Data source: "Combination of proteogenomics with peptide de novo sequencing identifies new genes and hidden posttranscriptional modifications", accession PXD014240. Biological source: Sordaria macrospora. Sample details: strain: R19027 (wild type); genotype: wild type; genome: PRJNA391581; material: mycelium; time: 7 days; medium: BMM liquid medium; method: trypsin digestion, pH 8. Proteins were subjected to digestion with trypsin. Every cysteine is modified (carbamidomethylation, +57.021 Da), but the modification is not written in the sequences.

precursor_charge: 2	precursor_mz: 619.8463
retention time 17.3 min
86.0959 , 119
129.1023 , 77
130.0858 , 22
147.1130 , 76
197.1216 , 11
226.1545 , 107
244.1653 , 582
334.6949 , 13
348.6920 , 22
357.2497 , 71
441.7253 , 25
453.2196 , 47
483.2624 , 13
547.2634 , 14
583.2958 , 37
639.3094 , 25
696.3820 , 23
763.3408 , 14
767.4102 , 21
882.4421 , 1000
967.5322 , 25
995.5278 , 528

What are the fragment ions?
147.1130 [y1]; 244.1653 [y2]; 357.2497 [y3]; 583.2958 [b5]; 696.3820 [b6]; 348.6920 [b6(2+)]; 767.4102 [b7]; 882.4421 [b8]; 441.7253 [b8(2+)]; 995.5278 [b9]; 129.1023 [y1-H2O]; 130.0858 [y1-NH3]; 226.1545 [y2-H2O]; 967.5322 [a9]; 639.3094 [internal PQNIAD]; 86.0959 [imm L/I]

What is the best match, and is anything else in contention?
SRPQNIADIPK (high)

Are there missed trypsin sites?
Zero missed sites.

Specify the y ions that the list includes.
y1, y2 and y3.

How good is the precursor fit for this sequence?
Calculated m/z 619.8462 implies an error of +0.1 ppm.